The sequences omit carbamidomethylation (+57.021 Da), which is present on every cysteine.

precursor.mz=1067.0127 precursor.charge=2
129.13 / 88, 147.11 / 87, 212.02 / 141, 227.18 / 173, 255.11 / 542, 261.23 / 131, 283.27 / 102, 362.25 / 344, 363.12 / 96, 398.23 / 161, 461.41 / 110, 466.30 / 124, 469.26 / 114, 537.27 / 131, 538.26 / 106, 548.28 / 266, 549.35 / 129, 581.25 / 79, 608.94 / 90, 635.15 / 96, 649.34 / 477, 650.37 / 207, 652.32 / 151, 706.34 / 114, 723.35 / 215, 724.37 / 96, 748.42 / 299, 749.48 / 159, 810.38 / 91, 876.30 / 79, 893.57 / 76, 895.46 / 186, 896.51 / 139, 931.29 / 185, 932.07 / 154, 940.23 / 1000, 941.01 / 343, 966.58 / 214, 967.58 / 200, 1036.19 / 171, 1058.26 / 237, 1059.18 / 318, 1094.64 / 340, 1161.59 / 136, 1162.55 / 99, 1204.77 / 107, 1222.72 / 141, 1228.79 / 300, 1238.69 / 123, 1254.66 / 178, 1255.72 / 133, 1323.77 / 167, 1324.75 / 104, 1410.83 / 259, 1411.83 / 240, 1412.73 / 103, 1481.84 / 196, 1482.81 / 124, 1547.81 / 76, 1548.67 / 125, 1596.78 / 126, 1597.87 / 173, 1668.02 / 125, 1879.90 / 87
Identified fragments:
| m/z | ion |
|---|---|
| 147.11 | y1 +K |
| 261.23 | y2 +N |
| 362.25 | y3 +T |
| 461.41 | y4 +V |
| 548.28 | y5 +S |
| 649.34 | y6 +T |
| 748.42 | y7 +V |
| 895.46 | y8 +F |
| 966.58 | y9 +A |
| 1094.64 | y10 +Q |
| 1222.72 | y11 +Q |
| 1323.77 | y12 +T |
| 1410.83 | y13 +S |
| 1481.84 | y14 +A |
| 1596.78 | y15 +D |
| 940.23 | y18++ +PNA |
| 255.11 | b2 +[Delta:H(2)C(2)]-NN |
| 466.30 | b4 +PN |
| 537.27 | b5 +A |
| 652.32 | b6 +D |
| 723.35 | b7 +A |
| 810.38 | b8 +S |
| 1238.69 | b12 |
| 129.13 | y1-H2O |
| 1204.77 | y11-H2O |
| 635.15 | b6-NH3 |
| 706.34 | b7-NH3 |
| 893.57 | b9-H2O |
| 227.18 | a2 |
| 1058.26 | prec-H2O++ |
| 363.12 | y3 13C |
| 549.35 | y5 13C |
| 650.37 | y6 13C |
| 724.37 | b7 13C |
| 749.48 | y7 13C |
| 1324.75 | y12 13C |
| 1411.83 | y13 13C |
| 1482.81 | y14 13C |
Suggested sequence: [Delta:H(2)C(2)]-NNPNADASTQQAFVTSVTNK
Probability: 90%
Alternative assignments: -
Precursor error: -1.2 ppm | Share of listed intensity explained: 66% | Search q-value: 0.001 | Organism: Arabidopsis thaliana | Order taken from the database: N1-N2, P3-N4

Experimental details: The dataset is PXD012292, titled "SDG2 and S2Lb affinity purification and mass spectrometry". Sample organism: Arabidopsis thaliana. Sample conditions: material: seedlings; time: 10 days old. Digestion enzyme: trypsin. Tandem mass spectra were obtained on Orbitrap Fusion. Fragment masses are of low resolution, good to about 0.5 m/z.